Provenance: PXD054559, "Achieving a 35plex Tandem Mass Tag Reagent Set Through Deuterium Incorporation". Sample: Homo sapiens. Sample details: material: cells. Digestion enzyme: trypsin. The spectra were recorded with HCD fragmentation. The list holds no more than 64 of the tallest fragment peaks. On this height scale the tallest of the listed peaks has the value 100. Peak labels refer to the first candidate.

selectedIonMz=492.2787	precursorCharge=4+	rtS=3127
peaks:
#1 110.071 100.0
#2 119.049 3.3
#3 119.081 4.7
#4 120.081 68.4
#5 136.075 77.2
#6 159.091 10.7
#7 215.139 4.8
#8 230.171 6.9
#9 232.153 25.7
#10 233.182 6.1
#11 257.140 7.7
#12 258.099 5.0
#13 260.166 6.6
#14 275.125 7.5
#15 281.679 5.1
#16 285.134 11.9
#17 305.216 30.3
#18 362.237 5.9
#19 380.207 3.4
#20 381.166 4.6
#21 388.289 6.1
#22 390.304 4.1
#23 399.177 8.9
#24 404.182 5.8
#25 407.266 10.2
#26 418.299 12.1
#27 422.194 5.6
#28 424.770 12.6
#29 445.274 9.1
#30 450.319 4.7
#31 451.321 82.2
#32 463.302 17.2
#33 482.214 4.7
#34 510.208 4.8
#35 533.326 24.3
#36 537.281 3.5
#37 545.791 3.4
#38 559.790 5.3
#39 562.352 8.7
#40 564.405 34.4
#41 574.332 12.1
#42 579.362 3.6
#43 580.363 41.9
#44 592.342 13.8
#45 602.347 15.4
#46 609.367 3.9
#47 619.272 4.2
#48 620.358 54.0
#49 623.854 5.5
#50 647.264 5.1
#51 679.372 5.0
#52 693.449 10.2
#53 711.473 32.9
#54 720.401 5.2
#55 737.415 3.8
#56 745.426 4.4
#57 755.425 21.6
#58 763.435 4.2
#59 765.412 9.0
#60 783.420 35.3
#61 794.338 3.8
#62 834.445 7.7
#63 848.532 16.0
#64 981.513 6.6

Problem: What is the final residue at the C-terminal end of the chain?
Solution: The residue is lysine (K).

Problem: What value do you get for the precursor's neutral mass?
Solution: Result 1965.086 Da; calc: (m/z − 1.00728) × 4.

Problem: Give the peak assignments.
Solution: Imm-H 110.071; Imm-F 120.081; Imm-W 159.091; int(FH-CO) 257.140; int(HH) 275.125; int(FH) 285.134; intact tag 305.216; int(NFH) 399.177; int(FHH) 422.194; y4++ 424.770; y1 451.321; a1 463.302; b6++ 559.790; y2 564.405; b2-H2O 574.332; b2 592.342; y7++ 623.854; y8-NH3++ 679.372; y3 711.473; b3 720.401; b4 834.445; y4 848.532; b5 981.513

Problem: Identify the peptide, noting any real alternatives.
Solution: (tmtpro)-WTQNFHHFLK(tmtpro)
Estimated probability: 99%